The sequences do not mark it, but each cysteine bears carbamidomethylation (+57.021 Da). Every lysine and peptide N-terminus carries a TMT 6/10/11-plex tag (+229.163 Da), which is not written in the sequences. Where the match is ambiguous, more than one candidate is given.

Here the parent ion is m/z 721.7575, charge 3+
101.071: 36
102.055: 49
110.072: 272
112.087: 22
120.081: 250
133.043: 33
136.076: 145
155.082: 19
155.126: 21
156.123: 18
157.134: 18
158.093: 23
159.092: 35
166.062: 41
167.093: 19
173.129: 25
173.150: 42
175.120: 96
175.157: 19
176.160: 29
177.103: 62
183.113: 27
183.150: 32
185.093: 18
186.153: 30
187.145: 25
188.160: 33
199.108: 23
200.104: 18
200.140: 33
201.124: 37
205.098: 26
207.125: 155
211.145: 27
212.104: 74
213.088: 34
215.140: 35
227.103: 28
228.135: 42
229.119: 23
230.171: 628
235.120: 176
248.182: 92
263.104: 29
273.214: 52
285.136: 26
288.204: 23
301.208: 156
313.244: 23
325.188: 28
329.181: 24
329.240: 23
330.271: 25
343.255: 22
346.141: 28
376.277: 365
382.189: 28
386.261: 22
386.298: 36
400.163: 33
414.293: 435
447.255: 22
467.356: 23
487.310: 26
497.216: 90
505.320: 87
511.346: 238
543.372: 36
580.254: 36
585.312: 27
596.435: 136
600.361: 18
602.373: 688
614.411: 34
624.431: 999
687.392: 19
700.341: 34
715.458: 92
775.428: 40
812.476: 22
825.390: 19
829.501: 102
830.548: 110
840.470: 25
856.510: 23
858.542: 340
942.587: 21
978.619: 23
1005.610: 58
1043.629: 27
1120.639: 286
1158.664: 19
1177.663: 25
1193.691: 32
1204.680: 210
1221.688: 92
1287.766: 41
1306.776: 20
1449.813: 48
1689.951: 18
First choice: ALPLPHFDTINLPEK
Match probability: 99%
Other candidates: none
Modifications: only the fixed ones
Elemental formula: C96[13C]8H165N21[15N]2O26
Calculated monoisotopic mass: 2162.2505 Da
Error: +0.1 ppm
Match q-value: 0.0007
Protein: Targeting protein for Xklp2 (TPX2, Q9ULW0)
Position in protein: 568-582
Organism: Homo sapiens
Observed mass: 2162.251 Da
Peaks accounted for: 102.06 = imm(E), 110.07 = imm(H), 120.08 = imm(F), 183.15 = internal LP-CO, 187.15 = internal TI-CO, 199.11 = internal PE-CO, 200.14 = internal IN-CO, 207.13 = internal PH-CO, 211.15 = internal LP, 215.14 = internal TI, 227.10 = internal PE, 228.14 = internal IN, 230.17 = cleaved tag, 235.12 = internal PH, 263.10 = internal FD, 273.21 = a1, 285.14 = internal HF, 301.21 = b1, 325.19 = internal NLP, 329.18 = internal TIN, 376.28 = y1, 382.19 = internal PHF, 386.30 = a2, 400.16 = internal HFD, 414.29 = b2, 487.31 = y2-H2O, 497.22 = internal PHFD, 505.32 = y2, 511.35 = b3, 596.44 = a4, 602.37 = y3, 624.43 = b4, 715.46 = y4, 812.48 = y5-NH3, 829.50 = y5, 830.55 = a6, 858.54 = b6, 942.59 = y6, 1005.61 = b7, 1043.63 = y7, 1120.64 = b8, 1158.66 = y8, 1193.69 = a9, 1221.69 = b9

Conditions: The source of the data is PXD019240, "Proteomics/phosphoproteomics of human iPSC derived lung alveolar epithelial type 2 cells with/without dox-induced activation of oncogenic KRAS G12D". Sample: Homo sapiens. Digested with trypsin. For these measurements the instrument was Q Exactive HF-X. Fragment peaks have been charge-reduced to 1+ wherever their charge could be determined.